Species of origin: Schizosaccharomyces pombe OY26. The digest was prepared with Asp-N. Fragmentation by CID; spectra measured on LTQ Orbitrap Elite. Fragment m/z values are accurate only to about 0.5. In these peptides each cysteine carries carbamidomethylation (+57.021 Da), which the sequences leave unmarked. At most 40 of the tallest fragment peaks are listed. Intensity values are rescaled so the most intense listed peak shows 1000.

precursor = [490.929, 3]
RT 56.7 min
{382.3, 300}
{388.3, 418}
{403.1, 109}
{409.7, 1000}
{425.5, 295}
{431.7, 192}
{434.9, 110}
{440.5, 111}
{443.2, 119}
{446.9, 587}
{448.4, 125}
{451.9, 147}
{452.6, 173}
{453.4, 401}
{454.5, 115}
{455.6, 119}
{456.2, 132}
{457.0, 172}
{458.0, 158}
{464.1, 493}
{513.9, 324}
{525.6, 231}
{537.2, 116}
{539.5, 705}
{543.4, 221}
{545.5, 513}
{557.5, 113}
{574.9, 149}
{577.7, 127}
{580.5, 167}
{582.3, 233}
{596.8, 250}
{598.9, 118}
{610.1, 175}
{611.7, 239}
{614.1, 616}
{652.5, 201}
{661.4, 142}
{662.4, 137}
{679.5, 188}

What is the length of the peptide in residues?
12 residues in total.

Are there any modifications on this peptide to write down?
Yes, oxidation on M11.

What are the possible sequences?
1. DEHINSLVRKM[Oxidation]L (99%)

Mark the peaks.
382.3  b3
388.3  y6++
409.7  y10+++
431.7  y7++
545.5  y9++
596.8  b10++
614.1  y10++

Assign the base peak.
Ion: y10+++. m/z: 409.7. Corresponds to the last 10 residues (HINSLVRKML), charge 3+.

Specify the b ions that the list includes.
b3 and b10.

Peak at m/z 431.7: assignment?
m/z: 431.7 | Ion: y7++ | Description: the last 7 residues (SLVRKML), charge 2+

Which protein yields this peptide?
Large ribosomal subunit protein uL30C (rpl701, O60143), residues 240 to 251.